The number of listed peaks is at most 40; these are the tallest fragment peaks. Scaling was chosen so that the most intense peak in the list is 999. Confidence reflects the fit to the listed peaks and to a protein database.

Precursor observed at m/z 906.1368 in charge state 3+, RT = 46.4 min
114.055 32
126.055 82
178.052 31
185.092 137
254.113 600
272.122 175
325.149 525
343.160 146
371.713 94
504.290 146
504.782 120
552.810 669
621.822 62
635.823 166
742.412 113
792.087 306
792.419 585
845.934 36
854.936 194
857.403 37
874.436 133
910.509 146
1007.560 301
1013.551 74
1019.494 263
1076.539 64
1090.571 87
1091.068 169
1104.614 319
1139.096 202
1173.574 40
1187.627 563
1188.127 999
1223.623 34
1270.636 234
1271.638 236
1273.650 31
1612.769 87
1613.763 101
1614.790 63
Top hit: [Acetyl]-AASAPPPPDKLEGGGGPAPPPAPPSTGRK
Reliability: 0.90
Modifications: acetylation on the N-terminus | Chemical formula: C120H190N34O38 | Calculated mass: 2715.3980 Da | Precursor mass error: -3.5 ppm | Intensity explained: 66% | Cleavages seen: 11 of 28 | Protein match: Pygopus homolog 2 (PYGO2, Q9BRQ0) | Location: 2-30 | Protein's organism: Homo sapiens | Residues whose order the peaks leave open: P7-G13, G14-A18, P21-A22, P23-K29
Ion assignments:
- b1, 114.055
- b2, 185.092
- b3-H2O, 254.113
- b3, 272.122
- b4-H2O, 325.149
- b4, 343.160
- y7 2+, 371.713
- y10 2+, 504.290
- y11 2+, 552.810
- y7, 742.412
- y9, 910.509
- y10, 1007.560
- b24-NH3 2+, 1076.539
- y23 2+, 1090.571
- y23 2+ iso1, 1091.068
- y11, 1104.614
- y24 2+, 1139.096
- y25 2+, 1187.627
- y25 2+ iso1, 1188.127
- b13, 1273.650

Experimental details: The sample is from Homo sapiens. Conditions of this sample: extract: whole proteome; method: triplex SILAC (light/medium/heavy), basic reversed-phase fractionation, Q Exactive; silac mix: light lenalidomide 1 uM, medium lenalidomide 10 uM, heavy DMSO; fraction: 19. Enzymatic digestion was performed using trypsin. The fragments were produced by HCD.